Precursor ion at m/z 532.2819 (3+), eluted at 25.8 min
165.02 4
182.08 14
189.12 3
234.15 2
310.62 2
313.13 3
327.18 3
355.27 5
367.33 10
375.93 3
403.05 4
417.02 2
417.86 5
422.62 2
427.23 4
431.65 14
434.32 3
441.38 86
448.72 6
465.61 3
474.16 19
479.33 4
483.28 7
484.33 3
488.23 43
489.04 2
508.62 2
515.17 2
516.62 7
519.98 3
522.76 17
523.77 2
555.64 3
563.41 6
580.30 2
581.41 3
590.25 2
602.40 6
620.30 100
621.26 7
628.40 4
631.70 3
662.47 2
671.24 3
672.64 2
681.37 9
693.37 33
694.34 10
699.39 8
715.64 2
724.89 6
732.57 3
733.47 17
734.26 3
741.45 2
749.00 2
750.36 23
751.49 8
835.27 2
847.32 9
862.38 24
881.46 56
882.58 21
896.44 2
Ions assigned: y2 +SK (234.15); y4 +TV (434.32); y5 +E (563.41); y6 +G (620.30); y7 +L (733.47); y7²⁺ (367.33); y8 +Y (896.44); y8²⁺ (448.72); b6 (628.40); b7 +A (699.39); b8 +Y (862.38); b8²⁺ (431.65); b9²⁺ +L (488.23); b11²⁺ +GE (581.41); b14²⁺ +TVS (724.89); y6-H2O (602.40); b13²⁺ or b7-H2O (681.37); y6 iso1 (621.26)
Proposed peptides:
#1 LKADAEAYLGETVSK - 99%
Molecular formula: C70H115N17O25 | Theoretical neutral mass: 1593.8250 Da | Error: -0.7 ppm | Backbone bonds with an ion: 8 of 14 | Residues the ladder does not order: L1-E6, T12-V13

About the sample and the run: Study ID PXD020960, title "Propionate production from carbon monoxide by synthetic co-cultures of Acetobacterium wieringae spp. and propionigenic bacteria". The study covers Acetobacterium wieringae and Anaerotignum neopropionicum DSM 3847. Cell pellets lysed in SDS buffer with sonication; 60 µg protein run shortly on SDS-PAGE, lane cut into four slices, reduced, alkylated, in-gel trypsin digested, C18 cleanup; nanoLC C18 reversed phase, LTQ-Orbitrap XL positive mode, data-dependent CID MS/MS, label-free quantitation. Experimental condition: strain: Acetobacterium wieringae strain JM + Anaerotignum neopropionicum DSM 3847; material: cell pellet; treatment: carbon monoxide with 20 mM acetate; medium: basal medium with 1 mM formate, 0.1 g/L yeast extract, 20 mM acetate, CO/N2/CO2 (50:30:20) headspace; time: day 15; extract: SDS lysate, in-gel trypsin digest; fraction: gel slice 2. The protein sample was treated with trypsin for digestion. Fragmentation | CID. The fragment scans are low resolution (about ±0.5 m/z).